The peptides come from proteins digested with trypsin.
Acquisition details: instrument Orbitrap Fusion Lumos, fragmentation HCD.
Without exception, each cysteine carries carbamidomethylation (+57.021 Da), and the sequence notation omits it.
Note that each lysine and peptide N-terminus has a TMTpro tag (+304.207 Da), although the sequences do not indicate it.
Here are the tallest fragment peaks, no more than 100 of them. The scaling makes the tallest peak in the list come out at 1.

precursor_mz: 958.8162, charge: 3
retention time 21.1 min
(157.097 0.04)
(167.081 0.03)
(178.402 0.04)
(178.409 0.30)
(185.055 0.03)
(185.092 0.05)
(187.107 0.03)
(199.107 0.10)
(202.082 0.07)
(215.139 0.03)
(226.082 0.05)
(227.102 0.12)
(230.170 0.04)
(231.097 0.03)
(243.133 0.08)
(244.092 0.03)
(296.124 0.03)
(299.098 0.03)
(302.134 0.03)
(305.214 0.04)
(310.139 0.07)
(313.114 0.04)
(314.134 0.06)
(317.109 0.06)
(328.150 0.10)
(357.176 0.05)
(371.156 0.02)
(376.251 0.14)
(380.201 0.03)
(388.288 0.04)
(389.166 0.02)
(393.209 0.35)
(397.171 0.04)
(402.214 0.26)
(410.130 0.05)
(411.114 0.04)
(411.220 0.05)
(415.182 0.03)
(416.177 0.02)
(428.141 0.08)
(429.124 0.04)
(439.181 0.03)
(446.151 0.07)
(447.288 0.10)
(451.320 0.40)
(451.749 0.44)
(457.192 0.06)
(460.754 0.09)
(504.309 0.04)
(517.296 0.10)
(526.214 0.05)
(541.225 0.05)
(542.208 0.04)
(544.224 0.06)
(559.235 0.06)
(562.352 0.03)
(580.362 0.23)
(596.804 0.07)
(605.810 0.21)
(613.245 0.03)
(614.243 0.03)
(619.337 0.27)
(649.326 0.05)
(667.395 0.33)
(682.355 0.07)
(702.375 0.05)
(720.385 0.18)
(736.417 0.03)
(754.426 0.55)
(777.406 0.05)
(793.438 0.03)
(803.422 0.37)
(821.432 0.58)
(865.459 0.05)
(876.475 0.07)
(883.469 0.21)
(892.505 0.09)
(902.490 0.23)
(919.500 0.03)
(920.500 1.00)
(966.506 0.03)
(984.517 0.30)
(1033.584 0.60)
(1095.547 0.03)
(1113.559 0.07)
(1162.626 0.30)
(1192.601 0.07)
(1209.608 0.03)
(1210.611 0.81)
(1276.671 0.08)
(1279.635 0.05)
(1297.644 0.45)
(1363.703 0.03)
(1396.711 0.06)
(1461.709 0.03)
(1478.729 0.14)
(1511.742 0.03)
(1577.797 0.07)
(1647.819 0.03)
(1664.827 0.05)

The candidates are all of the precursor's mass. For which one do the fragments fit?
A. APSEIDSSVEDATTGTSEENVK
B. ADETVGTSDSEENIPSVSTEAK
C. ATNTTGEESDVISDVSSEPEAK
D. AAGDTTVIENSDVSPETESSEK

D, peptide AAGDTTVIENSDVSPETESSEK.

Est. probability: 0.99
Ions assigned: y1 (451.32); y2 (580.36); y3 (667.40); y4 (754.43); y5 (883.47); y6 (984.52); y7 (1113.56); y8 (1210.61); y8^2 (605.81); y9 (1297.64); y9^2 (649.33); y10 (1396.71); y11 (1511.74); b1 (376.25); b2 (447.29); b3 (504.31); b4 (619.34); b5 (720.39); b6 (821.43); b7 (920.50); b8 (1033.58); b9 (1162.63); b10 (1276.67); b11 (1363.70); b12 (1478.73); b13 (1577.80); b14 (1664.83); y2-H2O (562.35); y4-H2O (736.42); y5-H2O (865.46); y6-H2O (966.51); y7-H2O (1095.55); y8-H2O (1192.60); y8-H2O^2 (596.80); y9-H2O (1279.64); b5-H2O (702.38); b6-H2O (803.42); b7-H2O (902.49); b12-NH3 (1461.71); a6 (793.44); a7 (892.51); internal SP-CO (157.10); internal SP-H2O (167.08); internal SP (185.09); internal VS (187.11); internal PE-CO (199.11); internal NS (202.08); internal IE-CO (215.14); internal EN-H2O (226.08); internal PE (227.10); internal ET (231.10); internal IE (243.13); internal EN (244.09); internal SPE-H2O (296.12); internal NSD-H2O (299.10); internal SDV (302.13); internal PET-H2O (310.14); internal SPE (314.13); internal NSD (317.11); internal PET (328.15); internal IEN (357.18); internal SDVS (389.17); internal SPET (415.18); internal NSDV (416.18); internal ENSD (446.15); internal PETE (457.19); internal PETES (544.22); intact tag (305.21)